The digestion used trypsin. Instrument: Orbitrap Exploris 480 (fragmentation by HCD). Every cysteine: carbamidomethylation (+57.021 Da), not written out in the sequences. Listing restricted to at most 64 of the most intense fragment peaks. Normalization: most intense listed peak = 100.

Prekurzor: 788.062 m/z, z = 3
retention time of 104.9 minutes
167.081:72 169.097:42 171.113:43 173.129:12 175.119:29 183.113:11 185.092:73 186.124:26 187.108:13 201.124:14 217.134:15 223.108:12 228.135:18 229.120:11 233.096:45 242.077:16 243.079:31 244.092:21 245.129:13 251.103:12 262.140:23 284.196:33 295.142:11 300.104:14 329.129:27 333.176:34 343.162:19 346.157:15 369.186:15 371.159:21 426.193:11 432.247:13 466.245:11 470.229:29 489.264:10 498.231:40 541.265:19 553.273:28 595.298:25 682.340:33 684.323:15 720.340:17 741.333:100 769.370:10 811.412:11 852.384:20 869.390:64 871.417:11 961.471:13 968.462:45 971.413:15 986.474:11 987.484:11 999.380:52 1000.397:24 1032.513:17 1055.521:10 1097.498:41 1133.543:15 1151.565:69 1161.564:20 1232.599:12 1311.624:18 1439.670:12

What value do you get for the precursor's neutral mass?
2361.164 Da, i.e. (m/z − 1.00728) × 3.

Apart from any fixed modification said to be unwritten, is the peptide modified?
Modifications to report: none.

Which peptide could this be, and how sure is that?
AVLLDNPTVQDVEVQGMSQYR (99%)

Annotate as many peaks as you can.
y6 741.333; y7 869.390; y8 968.462; b2 171.113; y9 1097.498; b3 284.196; y1 175.119; y4 553.273; y7-17 852.384; internal PTVQD 541.265; internal LDN 343.162; y11 1311.624; y12^2 720.340; y5 684.323; y12 1439.670; y7-18^2 426.193; y3 466.245